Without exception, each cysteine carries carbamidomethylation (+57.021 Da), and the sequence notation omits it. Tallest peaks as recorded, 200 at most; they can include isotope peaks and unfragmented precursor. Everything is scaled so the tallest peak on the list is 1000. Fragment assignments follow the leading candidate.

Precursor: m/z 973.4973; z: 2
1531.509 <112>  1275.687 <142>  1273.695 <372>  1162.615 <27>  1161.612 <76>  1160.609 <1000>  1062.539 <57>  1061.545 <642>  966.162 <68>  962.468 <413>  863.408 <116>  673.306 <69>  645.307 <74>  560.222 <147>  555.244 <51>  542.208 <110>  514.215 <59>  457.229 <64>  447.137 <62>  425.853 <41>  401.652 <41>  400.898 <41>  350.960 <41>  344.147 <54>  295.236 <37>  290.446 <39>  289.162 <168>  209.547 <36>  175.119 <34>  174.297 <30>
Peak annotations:
* 175.119 = y(1)
* 289.162 = y(2)
* 344.147 = internal DDL
* 447.137 = internal SEDD
* 457.229 = internal DDLI
* 542.208 = b(5)-18
* 560.222 = b(5)
* 645.307 = a(6)
* 673.306 = b(6)
* 863.408 = y(7)
* 962.468 = y(8)
* 1061.545 = y(9)
* 1062.539 = y(9) 13C
* 1160.609 = y(10)
* 1161.612 = y(10) 13C
* 1162.615 = y(10) 13C2
* 1273.695 = y(11)
Top candidate: LSEDDLIVVVQMVTDNR 0.99
Modifications: none
Chemical formula: C82H140N22O30S
Monoisotopic mass: 1944.9826 Da
Precursor error: -1.3 ppm
Bonds covered: 8 of 16
Protein's organism: Candida albicans
Precursor neutral mass: 1944.980 Da

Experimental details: The sample under study is from Candida albicans. The protease here was trypsin. Acquisition instrument: Q Exactive.